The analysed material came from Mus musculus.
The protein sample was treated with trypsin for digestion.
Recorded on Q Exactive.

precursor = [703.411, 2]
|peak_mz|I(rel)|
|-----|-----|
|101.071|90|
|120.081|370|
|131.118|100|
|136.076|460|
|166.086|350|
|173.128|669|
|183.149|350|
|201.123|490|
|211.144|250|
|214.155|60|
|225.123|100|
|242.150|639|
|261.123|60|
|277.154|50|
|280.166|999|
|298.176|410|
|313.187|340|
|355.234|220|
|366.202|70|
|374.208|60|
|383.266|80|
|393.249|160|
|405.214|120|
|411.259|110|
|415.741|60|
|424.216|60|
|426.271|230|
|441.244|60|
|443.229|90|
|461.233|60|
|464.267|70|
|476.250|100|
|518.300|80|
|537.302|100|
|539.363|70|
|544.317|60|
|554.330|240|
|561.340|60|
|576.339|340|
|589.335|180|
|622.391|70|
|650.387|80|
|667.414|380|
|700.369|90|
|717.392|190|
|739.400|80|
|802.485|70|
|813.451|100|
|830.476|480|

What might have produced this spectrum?
LQIAQLYPISIF
Reliability: 99%

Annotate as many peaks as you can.
166.086 → y(1)
366.202 → y(3)
576.339 → y(5)
739.400 → y(6)
242.150 → b(2)
355.234 → b(3)
426.271 → b(4)
554.330 → b(5)
667.414 → b(6)
830.476 → b(7)
225.123 → b(2)-NH3
537.302 → b(5)-NH3
650.387 → b(6)-NH3
813.451 → b(7)-NH3
214.155 → a(2)
802.485 → a(7)
173.128 → internal-IS-CO
183.149 → internal-PI-CO
201.123 → internal-IS
211.144 → internal-PI
261.123 → internal-YP
277.154 → internal-LY
280.166 → internal-PIS-H2O
298.176 → internal-PIS
313.187 → internal-QIA
374.208 → internal-LYP
405.214 → internal-QLY
411.259 → internal-PISI
441.244 → internal-QIAQ
476.250 → internal-AQLY
101.071 → Q immonium
120.081 → F immonium
136.076 → Y immonium

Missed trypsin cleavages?
No, none.

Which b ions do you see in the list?
b2, b3, b4, b5, b6 and b7.

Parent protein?
Disks large homolog 1 (Dlg1, Q811D0), residues 819 to 830.

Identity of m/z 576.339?
Peak m/z 576.339 -> y(5): the last 5 residues (PISIF), charge 1+.